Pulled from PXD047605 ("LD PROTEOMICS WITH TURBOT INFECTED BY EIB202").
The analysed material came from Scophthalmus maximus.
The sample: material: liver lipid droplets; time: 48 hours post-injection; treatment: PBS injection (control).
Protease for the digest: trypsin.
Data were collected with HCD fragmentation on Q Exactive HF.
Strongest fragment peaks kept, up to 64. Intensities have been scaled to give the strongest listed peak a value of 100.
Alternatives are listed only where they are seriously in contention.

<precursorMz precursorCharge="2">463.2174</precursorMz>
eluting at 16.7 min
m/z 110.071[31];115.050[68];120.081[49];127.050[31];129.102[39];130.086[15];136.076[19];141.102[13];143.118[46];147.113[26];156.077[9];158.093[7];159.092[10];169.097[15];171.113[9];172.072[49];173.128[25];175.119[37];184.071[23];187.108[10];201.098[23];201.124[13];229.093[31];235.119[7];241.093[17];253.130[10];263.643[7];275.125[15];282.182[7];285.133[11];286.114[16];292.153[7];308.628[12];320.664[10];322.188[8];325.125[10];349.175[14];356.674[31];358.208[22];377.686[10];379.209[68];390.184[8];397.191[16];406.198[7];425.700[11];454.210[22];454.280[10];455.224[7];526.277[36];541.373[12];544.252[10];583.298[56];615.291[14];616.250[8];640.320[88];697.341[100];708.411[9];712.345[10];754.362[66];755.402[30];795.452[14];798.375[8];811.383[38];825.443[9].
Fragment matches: 115.050 = b2 | 120.081 = F immonium | 158.093 = y1-NH3 | 172.072 = b3 | 175.119 = y1 | 201.098 = a4 | 229.093 = b4 | 286.114 = b5 | 292.153 = y5 2+ | 320.664 = y6 2+ | 322.188 = y2 | 325.125 = b6-H2O | 349.175 = y7 2+ | 377.686 = y8 2+ | 379.209 = y3 | 406.198 = y9 2+ | 454.210 = prec-H2O 2+ | 526.277 = y4 | 583.298 = y5 | 640.320 = y6 | 697.341 = y7 | 754.362 = y8 | 811.383 = y9
Call: GGGGGGGFGFR, probability 99%
Mods: none; Theoretical neutral mass: 924.4202 Da; Explained intensity: 56%; Backbone bonds with an ion: 9 of 10; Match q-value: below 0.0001